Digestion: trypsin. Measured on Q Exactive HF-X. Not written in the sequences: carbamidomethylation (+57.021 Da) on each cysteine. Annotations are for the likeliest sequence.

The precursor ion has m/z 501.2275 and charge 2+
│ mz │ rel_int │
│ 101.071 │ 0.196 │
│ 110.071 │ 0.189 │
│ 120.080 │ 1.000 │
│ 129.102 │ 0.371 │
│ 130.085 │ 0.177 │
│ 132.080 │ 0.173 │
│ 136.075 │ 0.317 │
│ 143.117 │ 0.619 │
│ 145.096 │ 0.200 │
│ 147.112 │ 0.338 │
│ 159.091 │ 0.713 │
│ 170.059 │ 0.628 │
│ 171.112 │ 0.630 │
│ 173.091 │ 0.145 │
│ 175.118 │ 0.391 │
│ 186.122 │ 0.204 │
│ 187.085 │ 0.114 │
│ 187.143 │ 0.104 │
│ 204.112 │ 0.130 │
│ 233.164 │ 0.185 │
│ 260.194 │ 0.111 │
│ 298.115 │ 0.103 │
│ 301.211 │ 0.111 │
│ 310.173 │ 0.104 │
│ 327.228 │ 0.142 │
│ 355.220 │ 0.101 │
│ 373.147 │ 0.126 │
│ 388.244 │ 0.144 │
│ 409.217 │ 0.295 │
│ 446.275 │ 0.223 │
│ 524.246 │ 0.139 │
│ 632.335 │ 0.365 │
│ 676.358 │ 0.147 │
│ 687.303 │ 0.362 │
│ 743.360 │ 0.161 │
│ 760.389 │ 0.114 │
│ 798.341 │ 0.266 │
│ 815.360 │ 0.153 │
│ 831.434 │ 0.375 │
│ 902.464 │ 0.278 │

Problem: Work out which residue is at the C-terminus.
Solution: Arginine, R.

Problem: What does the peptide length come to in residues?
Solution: Residue count: 7.

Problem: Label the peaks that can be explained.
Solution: 101.071 immonium Q, 136.075 immonium Y, 159.091 immonium W, 175.118 y1, 298.115 b2-17, 409.217 y3, 524.246 y4, 687.303 y5, 798.341 y6-17, 815.360 y6

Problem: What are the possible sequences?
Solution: WQYDYAR (prob. 0.99)
Probably co-isolated: VAAQGEWLK, charge 2, m/z 501.27; its peaks: 147.112 y1, 171.112 b2, 260.194 y2, 446.275 y3, 632.335 y5, 760.389 y6, 831.434 y7, 902.464 y8